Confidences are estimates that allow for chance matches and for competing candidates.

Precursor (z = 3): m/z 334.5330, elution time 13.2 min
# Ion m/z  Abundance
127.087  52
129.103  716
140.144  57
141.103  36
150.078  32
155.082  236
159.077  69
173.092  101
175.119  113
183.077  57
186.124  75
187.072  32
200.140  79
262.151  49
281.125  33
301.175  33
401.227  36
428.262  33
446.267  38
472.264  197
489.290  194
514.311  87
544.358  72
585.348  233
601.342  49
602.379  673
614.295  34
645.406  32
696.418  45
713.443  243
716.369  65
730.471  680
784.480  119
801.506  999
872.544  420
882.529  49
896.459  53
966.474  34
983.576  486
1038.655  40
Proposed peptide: EAAKIARSR (confident, 99%)
Modifications: none
Elemental formula: C41H76N16O13
Calculated monoisotopic mass: 1000.5778 Da
Cleavages seen: 7 of 8
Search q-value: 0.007
Measured neutral mass: 1000.577 Da
Order not shown by the fragments: A6-R7
What each peak is:
m/z 801.506: y7+
m/z 730.471: y6+
m/z 602.379: y5+
m/z 872.544: y8+
m/z 713.443: y6-NH3+
m/z 585.348: y5-NH3+
m/z 472.264: y4-NH3+
m/z 489.290: y4+
m/z 784.480: y7-NH3+
m/z 175.119: y1+
m/z 173.092: a2+
m/z 200.140: internal-AK
m/z 183.077: b2-H2O+
m/z 262.151: y2+
m/z 401.227: y3-NH3+
m/z 428.262: y8-NH3++

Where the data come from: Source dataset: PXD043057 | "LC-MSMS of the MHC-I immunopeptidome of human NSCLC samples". Taxon: Homo sapiens. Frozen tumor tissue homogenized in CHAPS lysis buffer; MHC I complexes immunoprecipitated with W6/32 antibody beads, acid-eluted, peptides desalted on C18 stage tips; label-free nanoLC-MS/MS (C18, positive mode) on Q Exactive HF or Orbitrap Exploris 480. Sample conditions: material: lung tumor tissue; clinical group: non-small cell lung carcinoma; extract: MHC class I immunoprecipitation (W6/32), eluted peptides. Enzyme: none (no digestion step).